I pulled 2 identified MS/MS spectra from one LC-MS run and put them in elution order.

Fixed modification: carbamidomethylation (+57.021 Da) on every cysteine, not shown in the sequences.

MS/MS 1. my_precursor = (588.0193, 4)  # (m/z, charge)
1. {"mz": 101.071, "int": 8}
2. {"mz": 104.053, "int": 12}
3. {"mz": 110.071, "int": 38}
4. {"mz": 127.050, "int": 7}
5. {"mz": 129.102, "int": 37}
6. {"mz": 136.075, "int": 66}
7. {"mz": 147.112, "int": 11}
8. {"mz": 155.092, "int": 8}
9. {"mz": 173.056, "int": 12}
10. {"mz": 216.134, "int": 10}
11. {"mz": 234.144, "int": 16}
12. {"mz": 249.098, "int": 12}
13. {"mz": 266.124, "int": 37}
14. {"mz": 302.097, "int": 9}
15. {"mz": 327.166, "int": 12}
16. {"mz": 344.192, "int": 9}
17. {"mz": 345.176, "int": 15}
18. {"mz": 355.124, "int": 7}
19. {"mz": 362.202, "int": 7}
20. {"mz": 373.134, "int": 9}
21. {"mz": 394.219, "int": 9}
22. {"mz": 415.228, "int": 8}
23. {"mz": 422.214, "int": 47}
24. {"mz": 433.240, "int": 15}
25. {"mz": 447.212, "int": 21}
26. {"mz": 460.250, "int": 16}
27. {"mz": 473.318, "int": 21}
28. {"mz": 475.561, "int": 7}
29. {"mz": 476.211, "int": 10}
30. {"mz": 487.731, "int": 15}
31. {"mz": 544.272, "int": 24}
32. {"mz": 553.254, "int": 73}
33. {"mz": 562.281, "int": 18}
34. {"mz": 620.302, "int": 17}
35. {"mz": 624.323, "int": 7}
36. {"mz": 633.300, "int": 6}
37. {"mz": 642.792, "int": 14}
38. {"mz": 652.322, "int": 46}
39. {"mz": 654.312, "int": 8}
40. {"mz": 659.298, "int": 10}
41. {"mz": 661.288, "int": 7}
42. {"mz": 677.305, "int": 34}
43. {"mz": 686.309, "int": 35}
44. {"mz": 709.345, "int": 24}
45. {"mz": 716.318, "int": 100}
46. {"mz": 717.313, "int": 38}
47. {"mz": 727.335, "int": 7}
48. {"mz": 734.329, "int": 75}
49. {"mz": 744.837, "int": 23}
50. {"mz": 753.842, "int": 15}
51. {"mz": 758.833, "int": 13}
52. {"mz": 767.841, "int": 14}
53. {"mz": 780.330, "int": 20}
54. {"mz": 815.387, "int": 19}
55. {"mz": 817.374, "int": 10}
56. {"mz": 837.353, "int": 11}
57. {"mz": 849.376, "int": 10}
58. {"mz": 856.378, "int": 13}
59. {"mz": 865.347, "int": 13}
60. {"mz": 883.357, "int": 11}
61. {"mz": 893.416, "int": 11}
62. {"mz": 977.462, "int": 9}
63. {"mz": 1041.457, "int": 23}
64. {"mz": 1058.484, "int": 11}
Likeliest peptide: HQGVMVGM[Oxidation]GQKDSYVGD[Dehydrated]EAQSK
Estimated confidence: 0.85
Calculated monoisotopic mass: 2348.0525 Da
Precursor mass error: -1.9 ppm
Bonds covered: 17 of 21
Measured neutral mass: 2348.048 Da
Explained peaks:
1. {"mz": 101.071, "int": 8} immonium Q
2. {"mz": 104.053, "int": 12} immonium M
3. {"mz": 110.071, "int": 38} immonium H
4. {"mz": 127.050, "int": 7} unassigned
5. {"mz": 129.102, "int": 37} y1-H2O
6. {"mz": 136.075, "int": 66} immonium Y
7. {"mz": 147.112, "int": 11} y1
8. {"mz": 155.092, "int": 8} unassigned
9. {"mz": 173.056, "int": 12} unassigned
10. {"mz": 216.134, "int": 10} y2-H2O
11. {"mz": 234.144, "int": 16} y2
12. {"mz": 249.098, "int": 12} b2-NH3
13. {"mz": 266.124, "int": 37} b2
14. {"mz": 302.097, "int": 9} unassigned
15. {"mz": 327.166, "int": 12} unassigned
16. {"mz": 344.192, "int": 9} y3-H2O
17. {"mz": 345.176, "int": 15} y3-NH3
18. {"mz": 355.124, "int": 7} int. GD[Dehydrated]EA
19. {"mz": 362.202, "int": 7} y3
20. {"mz": 373.134, "int": 9} unassigned
21. {"mz": 394.219, "int": 9} a4
22. {"mz": 415.228, "int": 8} y4-H2O
23. {"mz": 422.214, "int": 47} b4
24. {"mz": 433.240, "int": 15} y4
25. {"mz": 447.212, "int": 21} unassigned
26. {"mz": 460.250, "int": 16} unassigned
27. {"mz": 473.318, "int": 21} unassigned
28. {"mz": 475.561, "int": 7} unassigned
29. {"mz": 476.211, "int": 10} unassigned
30. {"mz": 487.731, "int": 15} unassigned
31. {"mz": 544.272, "int": 24} y5-H2O
32. {"mz": 553.254, "int": 73} b5
33. {"mz": 562.281, "int": 18} y5
34. {"mz": 620.302, "int": 17} unassigned
35. {"mz": 624.323, "int": 7} a6
36. {"mz": 633.300, "int": 6} unassigned
37. {"mz": 642.792, "int": 14} b12++
38. {"mz": 652.322, "int": 46} b6
39. {"mz": 654.312, "int": 8} unassigned
40. {"mz": 659.298, "int": 10} y6
41. {"mz": 661.288, "int": 7} unassigned
42. {"mz": 677.305, "int": 34} b13-H2O++
43. {"mz": 686.309, "int": 35} b13++
44. {"mz": 709.345, "int": 24} b7
45. {"mz": 716.318, "int": 100} y7
46. {"mz": 717.313, "int": 38} unassigned
47. {"mz": 727.335, "int": 7} unassigned
48. {"mz": 734.329, "int": 75} unassigned
49. {"mz": 744.837, "int": 23} unassigned
50. {"mz": 753.842, "int": 15} unassigned
51. {"mz": 758.833, "int": 13} b14-H2O++
52. {"mz": 767.841, "int": 14} b14++
53. {"mz": 780.330, "int": 20} unassigned
54. {"mz": 815.387, "int": 19} y8
55. {"mz": 817.374, "int": 10} b15++
56. {"mz": 837.353, "int": 11} unassigned
57. {"mz": 849.376, "int": 10} y16++
58. {"mz": 856.378, "int": 13} b8
59. {"mz": 865.347, "int": 13} unassigned
60. {"mz": 883.357, "int": 11} unassigned
61. {"mz": 893.416, "int": 11} unassigned
62. {"mz": 977.462, "int": 9} b10-CH4SO
63. {"mz": 1041.457, "int": 23} b10
64. {"mz": 1058.484, "int": 11} unassigned

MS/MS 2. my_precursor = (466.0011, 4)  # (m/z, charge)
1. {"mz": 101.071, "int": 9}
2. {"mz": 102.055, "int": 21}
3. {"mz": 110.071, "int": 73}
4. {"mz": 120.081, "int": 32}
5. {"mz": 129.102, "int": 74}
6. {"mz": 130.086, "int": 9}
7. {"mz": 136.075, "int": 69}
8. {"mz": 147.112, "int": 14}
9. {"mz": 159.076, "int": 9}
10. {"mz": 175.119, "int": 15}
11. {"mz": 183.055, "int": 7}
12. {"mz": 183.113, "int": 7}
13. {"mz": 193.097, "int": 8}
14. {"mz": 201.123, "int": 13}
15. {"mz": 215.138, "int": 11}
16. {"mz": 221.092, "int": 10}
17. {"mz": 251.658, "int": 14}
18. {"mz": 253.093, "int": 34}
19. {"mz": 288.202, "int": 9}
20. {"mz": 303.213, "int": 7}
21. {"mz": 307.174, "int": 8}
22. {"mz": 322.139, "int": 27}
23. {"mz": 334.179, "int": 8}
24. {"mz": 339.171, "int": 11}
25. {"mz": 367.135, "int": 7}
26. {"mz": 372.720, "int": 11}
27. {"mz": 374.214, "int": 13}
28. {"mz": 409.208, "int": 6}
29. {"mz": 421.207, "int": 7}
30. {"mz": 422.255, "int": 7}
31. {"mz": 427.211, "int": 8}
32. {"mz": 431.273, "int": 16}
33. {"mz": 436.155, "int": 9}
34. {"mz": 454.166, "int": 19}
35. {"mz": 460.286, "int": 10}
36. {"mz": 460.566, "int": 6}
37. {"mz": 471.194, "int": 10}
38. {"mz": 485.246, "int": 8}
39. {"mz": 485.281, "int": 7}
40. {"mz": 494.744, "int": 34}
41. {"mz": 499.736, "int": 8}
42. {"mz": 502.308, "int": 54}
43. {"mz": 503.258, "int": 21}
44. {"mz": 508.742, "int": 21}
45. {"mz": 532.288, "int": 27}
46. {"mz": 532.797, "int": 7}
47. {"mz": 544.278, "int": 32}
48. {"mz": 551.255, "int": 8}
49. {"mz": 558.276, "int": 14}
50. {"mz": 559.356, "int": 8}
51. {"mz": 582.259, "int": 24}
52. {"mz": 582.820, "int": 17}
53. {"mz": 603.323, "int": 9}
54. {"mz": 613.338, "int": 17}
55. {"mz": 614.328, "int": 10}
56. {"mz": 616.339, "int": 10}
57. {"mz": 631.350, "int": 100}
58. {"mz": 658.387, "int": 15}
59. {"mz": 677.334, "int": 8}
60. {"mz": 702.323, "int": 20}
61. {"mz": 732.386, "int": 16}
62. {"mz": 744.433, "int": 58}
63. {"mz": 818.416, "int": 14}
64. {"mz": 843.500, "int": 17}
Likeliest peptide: HDGGSKITGYVIEAQRK picked at isotope +2
Estimated confidence: 0.99
Calculated monoisotopic mass: 1857.9697 Da
Bonds covered: 13 of 16
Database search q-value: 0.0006
Protein match: Titin (TTN, Q8WZ42)
Protein positions: 21917-21933
Measured neutral mass: 1859.975 Da (M+2 peak)
Explained peaks:
1. {"mz": 101.071, "int": 9} immonium Q
2. {"mz": 102.055, "int": 21} immonium E
3. {"mz": 110.071, "int": 73} immonium H
4. {"mz": 120.081, "int": 32} unassigned
5. {"mz": 129.102, "int": 74} y1-H2O
6. {"mz": 130.086, "int": 9} y1-NH3
7. {"mz": 136.075, "int": 69} immonium Y
8. {"mz": 147.112, "int": 14} y1
9. {"mz": 159.076, "int": 9} int. TG
10. {"mz": 175.119, "int": 15} unassigned
11. {"mz": 183.055, "int": 7} unassigned
12. {"mz": 183.113, "int": 7} unassigned
13. {"mz": 193.097, "int": 8} int. GY-CO
14. {"mz": 201.123, "int": 13} unassigned
15. {"mz": 215.138, "int": 11} int. IT
16. {"mz": 221.092, "int": 10} int. GY
17. {"mz": 251.658, "int": 14} y4++
18. {"mz": 253.093, "int": 34} b2
19. {"mz": 288.202, "int": 9} unassigned
20. {"mz": 303.213, "int": 7} y2
21. {"mz": 307.174, "int": 8} y5-H2O++
22. {"mz": 322.139, "int": 27} int. TGY
23. {"mz": 334.179, "int": 8} unassigned
24. {"mz": 339.171, "int": 11} b7-H2O++
25. {"mz": 367.135, "int": 7} b4
26. {"mz": 372.720, "int": 11} y6++
27. {"mz": 374.214, "int": 13} unassigned
28. {"mz": 409.208, "int": 6} unassigned
29. {"mz": 421.207, "int": 7} int. TGYV
30. {"mz": 422.255, "int": 7} y7++
31. {"mz": 427.211, "int": 8} b9++
32. {"mz": 431.273, "int": 16} y3
33. {"mz": 436.155, "int": 9} b5-H2O
34. {"mz": 454.166, "int": 19} b5
35. {"mz": 460.286, "int": 10} unassigned
36. {"mz": 460.566, "int": 6} unassigned
37. {"mz": 471.194, "int": 10} unassigned
38. {"mz": 485.246, "int": 8} int. EAQR
39. {"mz": 485.281, "int": 7} y4-NH3
40. {"mz": 494.744, "int": 34} unassigned
41. {"mz": 499.736, "int": 8} b10-H2O++
42. {"mz": 502.308, "int": 54} y4
43. {"mz": 503.258, "int": 21} unassigned
44. {"mz": 508.742, "int": 21} b10++
45. {"mz": 532.288, "int": 27} unassigned
46. {"mz": 532.797, "int": 7} unassigned
47. {"mz": 544.278, "int": 32} unassigned
48. {"mz": 551.255, "int": 8} unassigned
49. {"mz": 558.276, "int": 14} b11++
50. {"mz": 559.356, "int": 8} unassigned
51. {"mz": 582.259, "int": 24} b6
52. {"mz": 582.820, "int": 17} y10++
53. {"mz": 603.323, "int": 9} unassigned
54. {"mz": 613.338, "int": 17} y5-H2O
55. {"mz": 614.328, "int": 10} y5-NH3
56. {"mz": 616.339, "int": 10} unassigned
57. {"mz": 631.350, "int": 100} y5
58. {"mz": 658.387, "int": 15} unassigned
59. {"mz": 677.334, "int": 8} b7-H2O
60. {"mz": 702.323, "int": 20} unassigned
61. {"mz": 732.386, "int": 16} unassigned
62. {"mz": 744.433, "int": 58} y6
63. {"mz": 818.416, "int": 14} unassigned
64. {"mz": 843.500, "int": 17} y7

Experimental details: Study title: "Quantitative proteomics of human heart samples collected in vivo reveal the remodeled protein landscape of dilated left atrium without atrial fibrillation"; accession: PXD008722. The sample analysed here came from Homo sapiens. Tissue homogenized, TCA precipitated, reduced/alkylated, Lys-C/trypsin in-solution digest, C18 SepPak desalting, high-pH reversed-phase prefractionation into 12 fractions; nano-LC C18 1 h gradient, Q Exactive HF, positive ESI, data-dependent Top12 HCD. Sample details: material: right atrium biopsy; clinical group: mitral valve regurgitation; fraction: 3. enzyme=trypsin. Precursor fragmentation: HCD.